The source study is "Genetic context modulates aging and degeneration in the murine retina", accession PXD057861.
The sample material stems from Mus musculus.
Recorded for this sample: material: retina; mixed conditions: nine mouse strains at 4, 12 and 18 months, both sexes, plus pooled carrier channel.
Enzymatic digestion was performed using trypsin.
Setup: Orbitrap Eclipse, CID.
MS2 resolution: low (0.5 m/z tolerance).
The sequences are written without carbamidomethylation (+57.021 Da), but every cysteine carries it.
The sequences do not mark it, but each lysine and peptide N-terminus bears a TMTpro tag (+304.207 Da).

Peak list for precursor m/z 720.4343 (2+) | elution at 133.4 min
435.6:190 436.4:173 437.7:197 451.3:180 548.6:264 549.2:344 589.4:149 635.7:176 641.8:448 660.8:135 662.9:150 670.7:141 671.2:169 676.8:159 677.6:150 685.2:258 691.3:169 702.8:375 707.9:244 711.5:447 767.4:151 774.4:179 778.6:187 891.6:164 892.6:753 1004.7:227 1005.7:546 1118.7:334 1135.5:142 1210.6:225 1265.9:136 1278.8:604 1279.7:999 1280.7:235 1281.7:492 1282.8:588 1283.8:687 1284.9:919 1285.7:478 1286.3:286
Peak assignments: 435.6 y3, 436.4 b1, 548.6 y4, 549.2 b2, 711.5 precursor-H2O++, 778.6 y6, 891.6 y7, 892.6 b5, 1004.7 y8, 1005.7 b6, 1118.7 b7, 1265.9 b8
Call: MILTEILFR, high, 99%
PTMs: only the fixed ones; Calculated monoisotopic mass: 1438.8542 Da; Mass error: -0.1 ppm; Backbone bonds with an ion: 7 of 8; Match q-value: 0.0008; Protein match: Nesprin-1 (Syne1, Q6ZWR6); Residues: 6644-6652; Measured neutral mass: 1438.854 Da; Residues whose order the peaks leave open: T4-E5